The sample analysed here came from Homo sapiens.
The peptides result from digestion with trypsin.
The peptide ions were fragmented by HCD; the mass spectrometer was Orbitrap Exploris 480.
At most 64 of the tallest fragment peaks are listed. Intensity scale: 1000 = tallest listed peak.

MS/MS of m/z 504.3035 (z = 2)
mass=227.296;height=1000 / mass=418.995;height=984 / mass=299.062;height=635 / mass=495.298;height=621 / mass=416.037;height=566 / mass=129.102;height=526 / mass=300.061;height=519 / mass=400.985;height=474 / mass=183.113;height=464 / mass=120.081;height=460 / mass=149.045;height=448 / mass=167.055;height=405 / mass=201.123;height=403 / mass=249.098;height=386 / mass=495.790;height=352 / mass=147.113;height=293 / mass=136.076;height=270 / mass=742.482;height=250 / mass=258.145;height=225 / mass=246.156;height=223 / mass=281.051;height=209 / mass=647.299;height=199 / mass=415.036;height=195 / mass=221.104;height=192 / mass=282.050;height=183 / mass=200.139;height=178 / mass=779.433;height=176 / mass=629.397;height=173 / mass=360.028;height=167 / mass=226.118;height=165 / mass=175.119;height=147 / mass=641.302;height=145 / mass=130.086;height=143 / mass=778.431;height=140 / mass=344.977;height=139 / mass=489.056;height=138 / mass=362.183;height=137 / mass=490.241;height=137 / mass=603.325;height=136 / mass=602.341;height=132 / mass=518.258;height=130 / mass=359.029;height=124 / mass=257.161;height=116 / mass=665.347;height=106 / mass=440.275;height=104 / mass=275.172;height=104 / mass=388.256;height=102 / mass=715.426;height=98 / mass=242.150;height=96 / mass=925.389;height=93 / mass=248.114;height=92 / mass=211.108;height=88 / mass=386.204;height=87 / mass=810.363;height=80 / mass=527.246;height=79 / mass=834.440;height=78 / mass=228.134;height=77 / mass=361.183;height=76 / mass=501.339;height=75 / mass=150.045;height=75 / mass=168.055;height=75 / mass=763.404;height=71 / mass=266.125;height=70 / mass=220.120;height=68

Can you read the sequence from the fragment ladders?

The neutral mass of the precursor (m/z 504.3035, 2+) is 1006.592 Da.

y ions read from the C-terminal end; the starting point is water plus a proton (19.018):
y1 147.113: +128.095 = K
y2 275.172: +128.059 = Q
y3 388.256: +113.084 = L/I
y4 501.339: +113.083 = L/I
y5 629.397: +128.058 = Q
y6 742.482: +113.085 = L/I
Subtracting the last y ion from MH+: 265.12 = a mass that would fit H + Q

The steps fix [265.12 Da]LQLLQK, where a mass stands for residues that they leave open. L stands for leucine or isoleucine, which have the same mass.

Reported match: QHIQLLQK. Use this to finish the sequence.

265.12 = QH (calculated 265.117)
The peptide's calculated mass is 1006.592 Da.

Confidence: 0.99
Peak labels: 129.102 = y1-H2O; 130.086 = y1-NH3; 147.113 = y1; 248.114 = b2-H2O; 249.098 = b2-NH3; 257.161 = y2-H2O; 258.145 = y2-NH3; 266.125 = b2; 275.172 = y2; 362.183 = b3-NH3; 388.256 = y3; 440.275 = y7²⁺; 490.241 = b4-NH3; 495.298 = parent-H2O²⁺; 495.790 = parent-NH3²⁺; 501.339 = y4; 602.341 = b5-H2O; 603.325 = b5-NH3; 629.397 = y5; 715.426 = b6-H2O; 742.482 = y6